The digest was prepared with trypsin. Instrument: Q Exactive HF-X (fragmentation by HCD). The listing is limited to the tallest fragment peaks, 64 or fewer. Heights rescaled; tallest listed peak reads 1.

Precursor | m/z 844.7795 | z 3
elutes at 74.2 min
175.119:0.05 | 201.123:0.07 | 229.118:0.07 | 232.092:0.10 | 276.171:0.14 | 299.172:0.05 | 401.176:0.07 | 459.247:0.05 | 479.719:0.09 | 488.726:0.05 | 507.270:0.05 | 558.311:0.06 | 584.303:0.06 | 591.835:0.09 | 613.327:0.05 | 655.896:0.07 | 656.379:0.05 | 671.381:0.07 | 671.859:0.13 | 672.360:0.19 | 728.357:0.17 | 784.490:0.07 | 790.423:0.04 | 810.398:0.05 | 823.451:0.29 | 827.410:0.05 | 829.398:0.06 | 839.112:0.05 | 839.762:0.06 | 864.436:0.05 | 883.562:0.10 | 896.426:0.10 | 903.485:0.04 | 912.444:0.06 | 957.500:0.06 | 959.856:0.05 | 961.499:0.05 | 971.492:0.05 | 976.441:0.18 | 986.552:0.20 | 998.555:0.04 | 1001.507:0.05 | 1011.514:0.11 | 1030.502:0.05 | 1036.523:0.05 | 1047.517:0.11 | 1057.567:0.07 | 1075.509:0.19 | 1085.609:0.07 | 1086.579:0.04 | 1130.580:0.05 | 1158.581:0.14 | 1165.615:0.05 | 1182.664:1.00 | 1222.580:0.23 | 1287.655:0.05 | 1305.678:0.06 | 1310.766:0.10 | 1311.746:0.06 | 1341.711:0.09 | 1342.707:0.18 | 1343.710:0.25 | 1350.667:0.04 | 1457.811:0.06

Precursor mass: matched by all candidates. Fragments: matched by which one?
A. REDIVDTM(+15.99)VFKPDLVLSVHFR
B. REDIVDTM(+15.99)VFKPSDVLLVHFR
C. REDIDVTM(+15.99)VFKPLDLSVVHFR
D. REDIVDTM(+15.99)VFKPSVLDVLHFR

Answer B: REDIVDTM(+15.99)VFKPSDVLLVHFR.

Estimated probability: 99%
Peak labels: 175.119 -> y1; 201.123 -> DI-28 internal; 229.118 -> DI internal; 276.171 -> FK internal; 401.176 -> b3; 459.247 -> y3; 479.719 -> b8-18(2+); 488.726 -> b8(2+); 558.311 -> y4; 591.835 -> y10(2+); 613.327 -> b5; 655.896 -> y11(2+); 728.357 -> b6; 784.490 -> y6; 823.451 -> precursor-64(3+); 829.398 -> b7; 839.112 -> precursor-17(3+); 883.562 -> y7; 912.444 -> b8-64; 976.441 -> b8; 1001.507 -> y17-17(2+); 1011.514 -> b9-64; 1047.517 -> a9; 1057.567 -> y18-18(2+); 1075.509 -> b9; 1085.609 -> y9; 1158.581 -> b10-64; 1165.615 -> y10-17; 1182.664 -> y10; 1222.580 -> b10; 1310.766 -> y11; 1350.667 -> b11; 1457.811 -> y12